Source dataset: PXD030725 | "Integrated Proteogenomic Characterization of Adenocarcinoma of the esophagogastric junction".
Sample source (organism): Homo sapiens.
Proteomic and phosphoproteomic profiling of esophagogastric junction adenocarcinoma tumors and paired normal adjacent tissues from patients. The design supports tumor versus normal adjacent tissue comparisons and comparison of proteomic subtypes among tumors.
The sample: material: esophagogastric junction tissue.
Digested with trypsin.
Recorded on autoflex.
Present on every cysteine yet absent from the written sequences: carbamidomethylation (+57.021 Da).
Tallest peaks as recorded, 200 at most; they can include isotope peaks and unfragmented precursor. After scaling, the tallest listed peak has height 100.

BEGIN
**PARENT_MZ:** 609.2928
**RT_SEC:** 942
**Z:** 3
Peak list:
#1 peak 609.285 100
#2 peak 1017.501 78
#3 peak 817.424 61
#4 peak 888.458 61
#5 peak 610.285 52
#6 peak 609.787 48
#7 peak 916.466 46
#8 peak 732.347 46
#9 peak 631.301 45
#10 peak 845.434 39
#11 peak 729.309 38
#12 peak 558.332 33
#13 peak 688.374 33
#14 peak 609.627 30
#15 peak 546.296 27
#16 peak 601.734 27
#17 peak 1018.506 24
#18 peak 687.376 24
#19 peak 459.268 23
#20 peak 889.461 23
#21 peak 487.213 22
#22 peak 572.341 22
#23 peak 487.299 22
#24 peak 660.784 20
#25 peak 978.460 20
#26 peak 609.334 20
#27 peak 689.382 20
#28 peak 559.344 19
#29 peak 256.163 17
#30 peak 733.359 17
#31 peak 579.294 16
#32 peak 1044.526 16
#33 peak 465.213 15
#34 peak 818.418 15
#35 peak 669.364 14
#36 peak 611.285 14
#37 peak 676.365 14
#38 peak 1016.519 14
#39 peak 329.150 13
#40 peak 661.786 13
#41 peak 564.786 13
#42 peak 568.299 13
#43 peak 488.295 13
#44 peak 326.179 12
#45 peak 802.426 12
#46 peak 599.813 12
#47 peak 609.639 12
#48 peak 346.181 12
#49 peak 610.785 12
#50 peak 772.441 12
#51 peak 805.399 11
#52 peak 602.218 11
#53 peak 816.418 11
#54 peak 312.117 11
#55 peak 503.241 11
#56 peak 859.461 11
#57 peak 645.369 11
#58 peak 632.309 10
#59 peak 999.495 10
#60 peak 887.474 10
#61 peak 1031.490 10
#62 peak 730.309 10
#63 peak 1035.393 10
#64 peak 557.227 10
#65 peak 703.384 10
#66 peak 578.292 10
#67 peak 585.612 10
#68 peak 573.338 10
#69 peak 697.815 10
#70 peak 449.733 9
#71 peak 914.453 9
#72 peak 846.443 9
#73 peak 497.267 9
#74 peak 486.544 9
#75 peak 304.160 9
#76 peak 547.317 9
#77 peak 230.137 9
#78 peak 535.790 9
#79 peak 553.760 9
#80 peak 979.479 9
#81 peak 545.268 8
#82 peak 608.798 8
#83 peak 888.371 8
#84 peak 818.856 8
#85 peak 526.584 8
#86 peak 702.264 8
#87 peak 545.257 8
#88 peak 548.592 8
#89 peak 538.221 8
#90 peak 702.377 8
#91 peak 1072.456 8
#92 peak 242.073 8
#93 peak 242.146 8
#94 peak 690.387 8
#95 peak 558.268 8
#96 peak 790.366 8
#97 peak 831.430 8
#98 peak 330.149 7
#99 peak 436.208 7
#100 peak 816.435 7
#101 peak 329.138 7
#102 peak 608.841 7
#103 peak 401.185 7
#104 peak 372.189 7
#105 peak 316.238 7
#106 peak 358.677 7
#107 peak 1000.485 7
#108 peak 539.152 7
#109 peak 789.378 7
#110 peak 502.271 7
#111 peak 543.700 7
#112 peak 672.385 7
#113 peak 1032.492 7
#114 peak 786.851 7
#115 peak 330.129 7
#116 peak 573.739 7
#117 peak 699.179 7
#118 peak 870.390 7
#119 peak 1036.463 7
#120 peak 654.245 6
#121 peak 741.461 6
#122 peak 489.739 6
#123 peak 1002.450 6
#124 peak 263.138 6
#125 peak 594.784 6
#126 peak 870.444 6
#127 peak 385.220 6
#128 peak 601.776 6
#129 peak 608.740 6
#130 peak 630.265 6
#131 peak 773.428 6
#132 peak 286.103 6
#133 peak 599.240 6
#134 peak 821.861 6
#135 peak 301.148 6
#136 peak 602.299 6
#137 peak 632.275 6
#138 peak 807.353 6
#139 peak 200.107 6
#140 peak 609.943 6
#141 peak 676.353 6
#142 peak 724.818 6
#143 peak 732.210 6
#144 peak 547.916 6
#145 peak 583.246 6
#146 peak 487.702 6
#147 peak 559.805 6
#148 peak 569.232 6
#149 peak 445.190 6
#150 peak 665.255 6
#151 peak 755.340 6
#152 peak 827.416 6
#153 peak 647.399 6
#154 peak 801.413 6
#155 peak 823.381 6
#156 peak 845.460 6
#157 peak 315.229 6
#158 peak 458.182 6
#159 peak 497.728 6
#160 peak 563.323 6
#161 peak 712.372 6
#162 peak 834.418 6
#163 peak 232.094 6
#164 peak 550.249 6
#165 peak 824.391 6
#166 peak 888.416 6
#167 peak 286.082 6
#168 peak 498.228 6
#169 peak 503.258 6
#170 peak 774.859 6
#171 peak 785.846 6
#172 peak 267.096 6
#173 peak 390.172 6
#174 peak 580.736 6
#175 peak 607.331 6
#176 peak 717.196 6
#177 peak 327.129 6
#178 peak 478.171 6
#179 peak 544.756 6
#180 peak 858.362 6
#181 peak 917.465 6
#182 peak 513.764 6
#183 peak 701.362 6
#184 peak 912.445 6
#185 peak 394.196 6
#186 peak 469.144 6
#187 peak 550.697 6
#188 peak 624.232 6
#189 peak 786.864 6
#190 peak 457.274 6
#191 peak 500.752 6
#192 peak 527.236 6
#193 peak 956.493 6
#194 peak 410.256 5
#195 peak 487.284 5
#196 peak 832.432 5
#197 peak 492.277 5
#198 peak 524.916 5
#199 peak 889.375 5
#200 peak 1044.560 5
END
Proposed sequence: ALALHGTCTGEHGIGM[+15.9949]GK, low, 60%
Ion assignments: y14 2+ = 729.309; y13 2+ = 660.784; b3 = 256.163; b5-H2O = 488.295; y6 = 578.292; y17 3+ = 585.612; y10 = 1002.450; y12 2+ = 632.275; y16 3+ = 547.916; b6 = 563.323; y15 2+ = 785.846; y5-CH4SO = 457.274
Apparently also in the isolation window: AQEAEEAGAALR, 2+, precursor 608.30. Ions: y5 = 487.299; y6 = 558.332; y7 = 687.376; y8 = 816.418